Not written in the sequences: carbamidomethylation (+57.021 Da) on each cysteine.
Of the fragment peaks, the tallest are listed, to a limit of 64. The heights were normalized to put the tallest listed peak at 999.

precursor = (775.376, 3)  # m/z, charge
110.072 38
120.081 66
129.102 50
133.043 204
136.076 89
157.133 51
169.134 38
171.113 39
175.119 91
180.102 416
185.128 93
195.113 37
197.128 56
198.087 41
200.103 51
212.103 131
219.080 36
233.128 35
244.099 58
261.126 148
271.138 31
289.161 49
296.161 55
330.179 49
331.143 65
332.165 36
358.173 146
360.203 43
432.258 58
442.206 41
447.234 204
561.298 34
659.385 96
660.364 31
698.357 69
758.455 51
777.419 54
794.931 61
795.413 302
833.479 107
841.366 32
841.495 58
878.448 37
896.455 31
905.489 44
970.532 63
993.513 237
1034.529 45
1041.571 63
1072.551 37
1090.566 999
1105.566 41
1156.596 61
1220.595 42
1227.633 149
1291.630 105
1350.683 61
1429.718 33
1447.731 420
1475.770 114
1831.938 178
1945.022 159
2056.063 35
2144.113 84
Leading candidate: LGCPNFTSPPYPPTPHEGVTR
Match confidence: high, 99%
Chemical formula: C104H154N28O31S
Cleavages seen: 12 of 20
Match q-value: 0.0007
Protein match: Glutamate--cysteine ligase (SFRICE_000403, A0A2H1WDL3)
Position in protein: 184-204
Matched peaks: {"1090.566": "y10", "1447.731": "y13", "795.413": "y7", "993.513": "y9", "133.043": "Imm-C(cam)", "261.126": "PY internal", "358.173": "PPY internal", "212.103": "PN internal", "175.119": "y1", "136.076": "Imm-Y", "698.357": "y6", "120.081": "Imm-F", "331.143": "b3", "1350.683": "y12", "432.258": "y4", "296.161": "PPT internal", "171.113": "b2", "110.072": "Imm-H", "195.113": "PP internal", "878.448": "y8-H2O", "1072.551": "y10-H2O", "233.128": "PY-CO internal", "561.298": "y5", "1429.718": "y13-H2O", "896.455": "y8"}

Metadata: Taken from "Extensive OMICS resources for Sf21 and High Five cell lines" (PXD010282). Species listed for the study: Spodoptera frugiperda and Trichoplusia ni. Sample conditions: strain: Sf21; material: cells; extract: tryptic peptides, high pH reversed-phase prefractionated; method: MaxQuant Andromeda peak list, HCD FTMS. Proteins were proteolysed with trypsin. Fragment m/z values are singly charged equivalents where a charge could be assigned, and as recorded otherwise.